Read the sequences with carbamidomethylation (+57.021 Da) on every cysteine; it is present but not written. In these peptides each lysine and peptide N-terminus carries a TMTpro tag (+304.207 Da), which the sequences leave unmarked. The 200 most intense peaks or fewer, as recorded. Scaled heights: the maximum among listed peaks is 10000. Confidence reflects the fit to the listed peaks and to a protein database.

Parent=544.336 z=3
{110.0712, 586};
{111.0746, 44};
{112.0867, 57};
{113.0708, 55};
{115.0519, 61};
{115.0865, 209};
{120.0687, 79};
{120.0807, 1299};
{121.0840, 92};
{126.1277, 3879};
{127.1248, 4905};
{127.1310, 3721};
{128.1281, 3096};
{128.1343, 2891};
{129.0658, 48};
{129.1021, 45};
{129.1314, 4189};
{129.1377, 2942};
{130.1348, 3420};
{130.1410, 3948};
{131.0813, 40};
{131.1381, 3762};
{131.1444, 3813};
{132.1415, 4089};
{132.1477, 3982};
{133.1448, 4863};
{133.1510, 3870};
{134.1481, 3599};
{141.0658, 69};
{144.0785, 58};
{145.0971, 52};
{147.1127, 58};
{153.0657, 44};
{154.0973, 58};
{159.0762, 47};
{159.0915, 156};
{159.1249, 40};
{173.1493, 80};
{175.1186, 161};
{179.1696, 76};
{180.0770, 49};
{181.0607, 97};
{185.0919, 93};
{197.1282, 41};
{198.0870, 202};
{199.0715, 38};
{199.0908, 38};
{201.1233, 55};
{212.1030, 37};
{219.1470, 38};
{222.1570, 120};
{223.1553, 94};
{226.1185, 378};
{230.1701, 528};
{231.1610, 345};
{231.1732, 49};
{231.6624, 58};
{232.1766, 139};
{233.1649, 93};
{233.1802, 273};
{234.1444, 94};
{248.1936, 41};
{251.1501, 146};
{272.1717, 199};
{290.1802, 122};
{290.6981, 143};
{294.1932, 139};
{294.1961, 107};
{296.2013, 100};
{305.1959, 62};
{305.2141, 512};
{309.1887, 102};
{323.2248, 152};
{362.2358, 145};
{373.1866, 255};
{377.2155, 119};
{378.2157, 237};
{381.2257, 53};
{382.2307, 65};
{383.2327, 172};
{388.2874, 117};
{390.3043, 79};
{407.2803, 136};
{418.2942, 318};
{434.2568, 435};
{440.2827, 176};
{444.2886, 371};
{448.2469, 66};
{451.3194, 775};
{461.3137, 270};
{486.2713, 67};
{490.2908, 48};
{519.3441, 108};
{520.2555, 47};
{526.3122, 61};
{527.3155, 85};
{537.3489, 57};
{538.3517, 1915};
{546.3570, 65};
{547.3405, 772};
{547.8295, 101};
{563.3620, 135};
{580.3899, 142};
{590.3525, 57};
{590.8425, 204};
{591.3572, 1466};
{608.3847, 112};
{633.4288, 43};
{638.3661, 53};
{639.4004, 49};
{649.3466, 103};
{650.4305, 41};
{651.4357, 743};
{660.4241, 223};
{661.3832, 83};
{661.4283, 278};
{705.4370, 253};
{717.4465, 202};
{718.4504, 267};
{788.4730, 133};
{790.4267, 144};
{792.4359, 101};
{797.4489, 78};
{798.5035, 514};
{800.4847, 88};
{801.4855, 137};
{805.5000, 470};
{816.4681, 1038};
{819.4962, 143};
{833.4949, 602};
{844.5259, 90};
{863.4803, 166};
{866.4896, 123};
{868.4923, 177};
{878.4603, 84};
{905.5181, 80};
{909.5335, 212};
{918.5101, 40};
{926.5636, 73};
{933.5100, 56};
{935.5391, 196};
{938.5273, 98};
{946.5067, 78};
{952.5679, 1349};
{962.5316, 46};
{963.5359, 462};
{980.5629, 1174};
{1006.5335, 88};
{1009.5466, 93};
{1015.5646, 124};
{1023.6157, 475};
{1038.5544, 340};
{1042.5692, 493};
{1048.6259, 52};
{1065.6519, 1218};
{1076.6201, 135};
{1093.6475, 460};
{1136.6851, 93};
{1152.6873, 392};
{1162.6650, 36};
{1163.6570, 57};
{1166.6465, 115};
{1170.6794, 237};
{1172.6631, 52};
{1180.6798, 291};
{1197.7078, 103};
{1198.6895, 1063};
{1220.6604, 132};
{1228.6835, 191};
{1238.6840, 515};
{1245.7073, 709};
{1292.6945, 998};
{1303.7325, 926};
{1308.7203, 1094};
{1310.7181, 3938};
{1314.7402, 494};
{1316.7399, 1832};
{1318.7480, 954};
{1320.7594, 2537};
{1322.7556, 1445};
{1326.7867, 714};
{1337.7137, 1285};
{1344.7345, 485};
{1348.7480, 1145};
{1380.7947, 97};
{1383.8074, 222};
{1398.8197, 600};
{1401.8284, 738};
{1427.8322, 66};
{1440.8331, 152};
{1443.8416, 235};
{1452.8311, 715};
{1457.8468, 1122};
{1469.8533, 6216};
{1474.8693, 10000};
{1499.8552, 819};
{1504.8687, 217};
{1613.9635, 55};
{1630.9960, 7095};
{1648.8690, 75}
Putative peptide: RFPQFISK (0.99)
PTMs: only the fixed ones
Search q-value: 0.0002
Precursor neutral mass: 1629.986 Da
Fragment assignments: 112.0867 [imm. R-NH3], 120.0807 [imm. F], 121.0840 [imm. F 13C], 126.1277 [tag reporter], 127.1248 [tag reporter], 127.1310 [tag reporter], 128.1281 [tag reporter], 128.1343 [tag reporter], 129.1314 [tag reporter], 129.1377 [tag reporter], 130.1348 [tag reporter], 130.1410 [tag reporter], 131.1381 [tag reporter], 131.1444 [tag reporter], 132.1415 [tag reporter], 132.1477 [tag reporter], 133.1448 [tag reporter], 133.1510 [tag reporter], 134.1481 [tag reporter], 231.1610 [b1++], 231.6624 [b1++ 13C], 305.2141 [tag ion], 451.3194 [y1+], 461.3137 [b1+], 538.3517 [y2+], 580.3899 [a2+], 590.8425 [b7++], 591.3572 [b2-NH3+], 608.3847 [b2+], 633.4288 [y3-H2O+], 651.4357 [y3+], 705.4370 [b3+], 798.5035 [y4+], 805.5000 [a4+], 816.4681 [b4-NH3+], 833.4949 [b4+], 909.5335 [y5-NH3+], 926.5636 [y5+], 952.5679 [a5+], 963.5359 [b5-NH3+], 980.5629 [b5+], 1023.6157 [y6+], 1065.6519 [a6+], 1076.6201 [b6-NH3+], 1093.6475 [b6+], 1152.6873 [a7+], 1162.6650 [b7-H2O+], 1163.6570 [b7-NH3+], 1170.6794 [y7+], 1180.6798 [b7+], 1630.9960 [precursor+]

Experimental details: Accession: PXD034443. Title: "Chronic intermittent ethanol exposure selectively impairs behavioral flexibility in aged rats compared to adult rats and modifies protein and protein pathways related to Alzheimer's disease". Sample source (organism): Rattus norvegicus. Experimental condition: material: hippocampus; time: young adult (8 weeks old at start); tmt mix: ethanol gavage and water gavage rats; fraction: 23. Enzymatic digestion was performed using trypsin. What were the spectra measured on? Q Exactive HF.